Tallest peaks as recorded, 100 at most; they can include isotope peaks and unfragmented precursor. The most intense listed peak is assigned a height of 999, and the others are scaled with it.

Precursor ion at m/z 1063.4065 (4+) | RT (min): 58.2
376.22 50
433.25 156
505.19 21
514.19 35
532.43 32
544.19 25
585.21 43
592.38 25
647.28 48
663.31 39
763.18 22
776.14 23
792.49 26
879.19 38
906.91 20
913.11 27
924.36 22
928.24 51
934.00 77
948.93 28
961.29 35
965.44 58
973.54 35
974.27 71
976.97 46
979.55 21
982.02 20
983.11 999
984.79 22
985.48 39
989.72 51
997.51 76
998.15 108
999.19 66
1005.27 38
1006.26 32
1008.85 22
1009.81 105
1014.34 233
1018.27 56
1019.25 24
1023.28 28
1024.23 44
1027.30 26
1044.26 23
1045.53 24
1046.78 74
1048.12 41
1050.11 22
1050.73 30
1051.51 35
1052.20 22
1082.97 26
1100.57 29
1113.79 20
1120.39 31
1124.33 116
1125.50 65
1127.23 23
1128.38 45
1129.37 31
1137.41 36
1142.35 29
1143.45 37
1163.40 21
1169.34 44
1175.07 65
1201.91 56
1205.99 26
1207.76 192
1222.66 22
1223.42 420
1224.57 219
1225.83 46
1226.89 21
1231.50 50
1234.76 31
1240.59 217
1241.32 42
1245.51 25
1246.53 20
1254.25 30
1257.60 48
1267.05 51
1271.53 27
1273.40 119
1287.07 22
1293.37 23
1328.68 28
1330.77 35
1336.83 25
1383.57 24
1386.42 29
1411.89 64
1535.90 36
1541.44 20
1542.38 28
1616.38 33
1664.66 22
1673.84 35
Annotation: 376.22 (y1), 433.25 (y2), 647.28 (y4), 776.14 (y5), 928.24 (b6), 1128.38 (b8), 1129.37 (b8 isotope), 1336.83 (b18-H3PO4 2+)
Rank 1: (tmt)-ALEQQEAES(ph)DS(ph)S(ph)DT(ph)EEK(tmt)DDDDDDEEDVGK(tmt) (confidence 55%)

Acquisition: Species: Homo sapiens. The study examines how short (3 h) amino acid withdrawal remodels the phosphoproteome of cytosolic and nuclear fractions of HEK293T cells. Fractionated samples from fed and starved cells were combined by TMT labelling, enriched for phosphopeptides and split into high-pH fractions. The peptides result from digestion with trypsin. Instrument and fragmentation method: Orbitrap Fusion Lumos, CID. MS2 resolution: low (0.5 m/z tolerance).